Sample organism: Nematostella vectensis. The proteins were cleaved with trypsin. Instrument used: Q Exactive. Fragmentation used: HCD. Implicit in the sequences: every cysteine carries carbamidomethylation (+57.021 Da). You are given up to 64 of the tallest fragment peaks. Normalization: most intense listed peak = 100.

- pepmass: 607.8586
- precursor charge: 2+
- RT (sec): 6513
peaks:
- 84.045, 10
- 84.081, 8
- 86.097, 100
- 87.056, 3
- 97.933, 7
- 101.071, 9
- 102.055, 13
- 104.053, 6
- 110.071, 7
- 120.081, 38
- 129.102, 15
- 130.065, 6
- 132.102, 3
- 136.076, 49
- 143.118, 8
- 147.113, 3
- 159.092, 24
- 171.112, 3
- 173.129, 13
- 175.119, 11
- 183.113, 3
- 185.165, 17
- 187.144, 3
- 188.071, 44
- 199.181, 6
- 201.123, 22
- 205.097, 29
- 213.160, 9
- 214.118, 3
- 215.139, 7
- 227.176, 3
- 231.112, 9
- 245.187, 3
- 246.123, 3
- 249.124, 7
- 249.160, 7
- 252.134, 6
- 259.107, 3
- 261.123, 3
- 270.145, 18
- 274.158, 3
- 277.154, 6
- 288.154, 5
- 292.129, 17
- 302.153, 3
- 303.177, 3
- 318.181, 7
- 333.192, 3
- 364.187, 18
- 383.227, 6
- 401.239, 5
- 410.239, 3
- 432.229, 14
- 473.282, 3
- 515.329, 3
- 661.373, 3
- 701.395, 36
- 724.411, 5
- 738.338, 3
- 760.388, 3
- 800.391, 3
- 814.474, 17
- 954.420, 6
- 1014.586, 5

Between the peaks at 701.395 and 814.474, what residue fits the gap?
gap=113.079; residue=leucine or isoleucine (L/I); residue mass=113.084

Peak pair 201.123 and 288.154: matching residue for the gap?
The interval measures 87.031 and matches serine (S), residue mass 87.032.

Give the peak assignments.
mz,ion
84.045,E-H2O immonium
86.097,L/I immonium
102.055,E immonium
173.129,a(2)
175.119,y(1)
183.113,b(2)-H2O
201.123,b(2)
270.145,b(3)-H2O
288.154,b(3)
303.177,y(3)
383.227,b(4)-H2O
401.239,b(4)
515.329,y(5)
701.395,y(7)
814.474,y(8)
1014.586,y(10)

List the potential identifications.
LSSLIGELVGAR
Confidence in the match: 99%

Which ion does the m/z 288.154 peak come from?
The peak at m/z 288.154 is b(3): the first 3 residues (LSS), charge 1+.

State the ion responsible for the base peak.
m/z 86.097 is identified as L/I immonium, representing the immonium ion of leucine or isoleucine.

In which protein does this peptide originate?
Nucleolar protein 56 (NEMVEDRAFT_v1g170437, A7SGM6), residues 297 to 308.

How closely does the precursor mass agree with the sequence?
With a calculated m/z of 607.8588, the error comes to -0.3 ppm.